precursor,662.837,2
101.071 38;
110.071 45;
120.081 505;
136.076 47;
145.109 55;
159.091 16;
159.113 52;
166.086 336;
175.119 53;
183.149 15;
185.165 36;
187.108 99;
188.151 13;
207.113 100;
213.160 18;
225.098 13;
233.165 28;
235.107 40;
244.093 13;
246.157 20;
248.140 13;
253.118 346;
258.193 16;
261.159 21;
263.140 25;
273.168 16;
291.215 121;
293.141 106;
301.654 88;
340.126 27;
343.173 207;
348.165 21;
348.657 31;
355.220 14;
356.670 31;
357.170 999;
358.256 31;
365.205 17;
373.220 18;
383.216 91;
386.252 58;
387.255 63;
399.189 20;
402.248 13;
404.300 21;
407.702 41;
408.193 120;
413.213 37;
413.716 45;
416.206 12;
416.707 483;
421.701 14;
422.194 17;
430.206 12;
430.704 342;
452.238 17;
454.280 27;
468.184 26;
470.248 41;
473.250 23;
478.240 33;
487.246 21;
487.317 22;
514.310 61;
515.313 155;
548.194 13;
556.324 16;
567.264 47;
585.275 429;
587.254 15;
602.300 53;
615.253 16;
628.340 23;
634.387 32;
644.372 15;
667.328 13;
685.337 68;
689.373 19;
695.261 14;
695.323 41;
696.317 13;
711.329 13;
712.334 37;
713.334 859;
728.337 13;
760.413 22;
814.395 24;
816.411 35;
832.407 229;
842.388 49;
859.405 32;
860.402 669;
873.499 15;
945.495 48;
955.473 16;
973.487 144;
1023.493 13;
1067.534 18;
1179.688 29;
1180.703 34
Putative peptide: (itraq4)-THSDQFLVSF
Certainty: confident, 99%
Modifications: an iTRAQ 4-plex tag on the N-terminus
Formula: C58[13C]3H89N14[15N]O18
Calculated mass: 1323.6581 Da
Backbone bonds with an ion: 9 of 9
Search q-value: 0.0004
Protein's organism: Mus musculus
Peptide ends: one end was not made by the enzyme
Peak assignments: Q immonium 101.07; H immonium 110.07; F immonium 120.08; cleaved tag 145.11; int(VS-CO) 159.11; y1 166.09; int(LV-CO) 185.17; int(VS) 187.11; int(LV) 213.16; int(HS) 225.10; int(FL-CO) 233.17; y2-H2O 235.11; int(DQ) 244.09; b1 246.16; y2 253.12; int(FL) 261.16; int(HSD) 340.13; b5-H2O++ 348.17; b5-NH3++ 348.66; a2 355.22; b5++ 357.17; b2-H2O 365.21; b2 383.22; b6-H2O++ 421.70; b6-NH3++ 422.19; b6++ 430.70; b3-H2O 452.24; int(HSDQ) 468.18; b3 470.25; b7-H2O++ 478.24; b7++ 487.25; b4-H2O 567.26; b4 585.28; a5 685.34; b5-H2O 695.32; b5 713.33; a6 832.41; b6-H2O 842.39; b6 860.40; a7 945.50; b7-H2O 955.47; b7 973.49

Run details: The sample was prepared from Mus musculus. Experimental condition: material: sperm; itraq mix: Cmtm4 knockout and wild type. Peptides were produced with trypsin as the protease. Instrument of acquisition: Q Exactive.